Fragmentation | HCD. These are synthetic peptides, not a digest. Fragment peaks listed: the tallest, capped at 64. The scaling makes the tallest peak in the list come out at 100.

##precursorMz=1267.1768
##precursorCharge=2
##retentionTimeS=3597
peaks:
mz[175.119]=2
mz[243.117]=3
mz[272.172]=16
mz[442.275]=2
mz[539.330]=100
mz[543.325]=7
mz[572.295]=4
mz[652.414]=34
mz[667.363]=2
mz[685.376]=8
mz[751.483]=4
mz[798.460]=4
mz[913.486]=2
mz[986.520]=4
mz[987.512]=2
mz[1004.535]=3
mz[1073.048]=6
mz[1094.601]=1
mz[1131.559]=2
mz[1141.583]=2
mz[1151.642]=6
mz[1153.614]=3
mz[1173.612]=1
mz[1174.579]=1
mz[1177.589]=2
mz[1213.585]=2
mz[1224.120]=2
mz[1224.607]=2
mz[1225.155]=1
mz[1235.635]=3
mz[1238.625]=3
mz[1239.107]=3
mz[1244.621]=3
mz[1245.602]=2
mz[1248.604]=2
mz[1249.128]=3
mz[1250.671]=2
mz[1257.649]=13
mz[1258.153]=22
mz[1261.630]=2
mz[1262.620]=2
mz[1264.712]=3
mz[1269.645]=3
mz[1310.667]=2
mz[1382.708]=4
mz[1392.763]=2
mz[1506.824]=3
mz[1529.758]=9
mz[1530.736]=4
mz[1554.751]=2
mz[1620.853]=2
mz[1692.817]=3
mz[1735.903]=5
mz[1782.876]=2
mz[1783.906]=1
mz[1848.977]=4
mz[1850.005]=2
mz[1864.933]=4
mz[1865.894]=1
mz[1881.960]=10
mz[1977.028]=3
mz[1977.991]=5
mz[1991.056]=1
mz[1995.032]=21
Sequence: SLEELILDNNQLGDDLVLPGLPR, secure, 99%
Mods: none | Formula: C111H185N29O38 | Calculated monoisotopic mass: 2532.3435 Da | Mass error: -1.8 ppm | Bonds covered: 15 of 22 | Residues whose order the peaks leave open: S1-L5, G13-D14, D15-L16, G20-L21
Matched peaks:
| m/z | ion |
|---|---|
| 539.33 | y5 |
| 652.41 | y6 |
| 1995.03 | b18 |
| 272.17 | y2 |
| 1881.96 | b17 |
| 685.38 | b6 |
| 1151.64 | y11 |
| 1735.90 | y16 |
| 1977.99 | b18-NH3 |
| 1848.98 | y17 |
| 751.48 | y7 |
| 1382.71 | b12 |
| 798.46 | b7 |
| 572.30 | b5 |
| 1864.93 | b17-NH3 |
| 1264.71 | y12 |
| 1269.65 | b11 |
| 1977.03 | b18-H2O |
| 1506.82 | y14 |
| 1620.85 | y15 |
| 175.12 | y1 |
| 667.36 | b6-H2O |
| 442.28 | y4 |
| 1782.88 | b16 |
| 1554.75 | b14 |
| 1141.58 | b10 |
| 913.49 | b8 |